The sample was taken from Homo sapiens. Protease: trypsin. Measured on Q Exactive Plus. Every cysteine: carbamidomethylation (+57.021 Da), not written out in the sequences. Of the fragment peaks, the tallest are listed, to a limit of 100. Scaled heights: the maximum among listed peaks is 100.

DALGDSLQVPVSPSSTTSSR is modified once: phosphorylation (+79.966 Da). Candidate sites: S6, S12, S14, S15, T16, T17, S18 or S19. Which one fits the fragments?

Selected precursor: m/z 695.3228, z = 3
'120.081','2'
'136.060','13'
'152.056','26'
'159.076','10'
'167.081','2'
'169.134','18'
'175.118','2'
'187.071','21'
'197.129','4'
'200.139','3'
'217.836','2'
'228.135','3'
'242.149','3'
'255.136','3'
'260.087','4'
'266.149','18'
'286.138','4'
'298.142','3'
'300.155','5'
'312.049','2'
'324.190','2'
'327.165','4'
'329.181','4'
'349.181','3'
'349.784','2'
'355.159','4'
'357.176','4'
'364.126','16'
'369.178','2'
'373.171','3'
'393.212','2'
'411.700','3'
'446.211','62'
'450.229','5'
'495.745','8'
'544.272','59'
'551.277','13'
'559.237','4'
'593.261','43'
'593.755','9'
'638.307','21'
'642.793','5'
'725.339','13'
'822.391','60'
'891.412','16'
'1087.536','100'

ion(s): y8^2 at 411.700, y7 at 725.339 and y8 at 822.391 | fits: S12 | does not fit: S14. Ion evidence (y6 at 638.307, y7 at 725.339 and y8 at 822.391) fits S12, not S15. Ion evidence (y5 at 551.277, y6 at 638.307 and y8 at 822.391) fits S12, not T16. Site assignment: S12 (DALGDSLQVPVS[Phospho]PSSTTSSR).

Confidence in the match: high
Assignments:
a2: 159.076
int(VP-CO): 169.134
y1: 175.118
b2: 187.071
int(VP): 197.129
int(QV-CO): 200.139
int(QV): 228.135
int(LQ): 242.149
int(GDS): 260.087
int(LGD): 286.138
b3: 300.155
a4: 329.181
y3: 349.181
b4: 357.176
int(PVS[Phospho]): 364.126
int(LGDS): 373.171
y8^2: 411.700
y9-H3PO4^2: 446.211
y4: 450.229
y10-H3PO4^2: 495.745
y11-H3PO4^2: 544.272
y5: 551.277
b6: 559.237
y11^2: 593.261
y6: 638.307
y12^2: 642.793
y7: 725.339
y8: 822.391
y9-H3PO4: 891.412
y11-H3PO4: 1087.536